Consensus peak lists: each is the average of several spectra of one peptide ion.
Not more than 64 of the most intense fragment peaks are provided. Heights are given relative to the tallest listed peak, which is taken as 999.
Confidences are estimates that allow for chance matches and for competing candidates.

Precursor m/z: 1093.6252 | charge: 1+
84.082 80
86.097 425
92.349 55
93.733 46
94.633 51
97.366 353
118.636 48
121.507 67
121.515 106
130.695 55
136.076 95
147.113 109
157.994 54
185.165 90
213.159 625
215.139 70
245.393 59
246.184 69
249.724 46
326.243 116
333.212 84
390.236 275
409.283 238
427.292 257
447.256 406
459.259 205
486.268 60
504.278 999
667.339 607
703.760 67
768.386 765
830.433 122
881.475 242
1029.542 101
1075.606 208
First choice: VLITYGGGSVK
Confidence: 99%
Modifications: none; Molecular formula: C50H84N12O15; Share of listed intensity explained: 79%; Species: Escherichia coli
Interpreted peaks:
84.082: immonium K-NH3
86.097: immonium L/I
136.076: immonium Y
147.113: y1
185.165: a2
213.159: b2
215.139: internal-IT
246.184: y2
326.243: b3
333.212: y3
390.236: y4
427.292: b4
447.256: y5
486.268: y6-H2O
504.278: y6
667.339: y7
768.386: y8
830.433: b9-H2O
881.475: y9
1075.606: precursor-H2O

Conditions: Source organism: Escherichia coli. The experiment used HCD for fragmentation.